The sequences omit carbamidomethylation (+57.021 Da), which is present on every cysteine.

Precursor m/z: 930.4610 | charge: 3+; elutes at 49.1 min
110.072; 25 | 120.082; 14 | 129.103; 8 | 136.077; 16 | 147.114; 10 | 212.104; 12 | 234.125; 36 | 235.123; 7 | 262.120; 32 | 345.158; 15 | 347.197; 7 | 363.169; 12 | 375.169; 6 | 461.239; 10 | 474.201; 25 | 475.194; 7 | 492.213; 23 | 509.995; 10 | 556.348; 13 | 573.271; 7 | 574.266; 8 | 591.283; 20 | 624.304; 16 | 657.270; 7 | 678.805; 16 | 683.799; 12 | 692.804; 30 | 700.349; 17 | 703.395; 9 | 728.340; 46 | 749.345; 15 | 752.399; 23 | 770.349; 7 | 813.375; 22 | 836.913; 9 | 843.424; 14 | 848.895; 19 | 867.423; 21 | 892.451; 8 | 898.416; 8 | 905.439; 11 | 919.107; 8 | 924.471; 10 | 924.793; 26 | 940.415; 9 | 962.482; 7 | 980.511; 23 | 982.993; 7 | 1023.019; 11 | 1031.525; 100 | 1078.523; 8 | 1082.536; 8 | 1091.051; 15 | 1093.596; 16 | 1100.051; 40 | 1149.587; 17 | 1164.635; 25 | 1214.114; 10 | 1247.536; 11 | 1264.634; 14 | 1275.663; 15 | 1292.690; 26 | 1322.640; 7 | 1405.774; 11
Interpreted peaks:
1031.53 y18 2+
728.34 b6
1100.05 y19 2+
234.13 a2
262.12 b2
692.80 b12 2+
1292.69 y11
924.79 p-NH3 3+
474.20 b4-H2O
1164.64 y10
110.07 immonium H
752.40 y6
980.51 y8
492.21 b4
813.38 b14 2+
867.42 y7
591.28 b5
848.90 b15 2+
700.35 a6
1149.59 y20 2+
1093.60 y9
624.30 y5
136.08 immonium Y
1275.66 y11-NH3
1091.05 y19-H2O 2+
749.35 b13 2+
345.16 b3-H2O
1264.63 y22 2+
120.08 immonium F
843.42 y22 3+
363.17 b3
683.80 b12-H2O 2+
1405.77 y12
1247.54 b11
1023.02 y18-NH3 2+
905.44 b16 2+
461.24 y4
1214.11 y21 2+
147.11 y1
940.42 b8
703.40 y12 2+
892.45 y23 3+
129.10 y1-H2O
657.27 PDYGSH internal
347.20 y3
982.99 y17 2+
235.12 HP internal
573.27 b5-H2O
Best match: NFTEVHPDYGSHIQALLDKYNAEK (0.99)
Mods: none
Molecular formula: C125H185N33O40
Calculated monoisotopic mass: 2788.3457 Da
Intensity explained: 86%
Cleavages seen: 20 of 23
Protein: Catalase (CAT, P04040)
Organism: Homo sapiens
Measured neutral mass: 2788.361 Da

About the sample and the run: The sample was sourced from Homo sapiens. Protease for the digest: trypsin. The peptide ions were fragmented by HCD.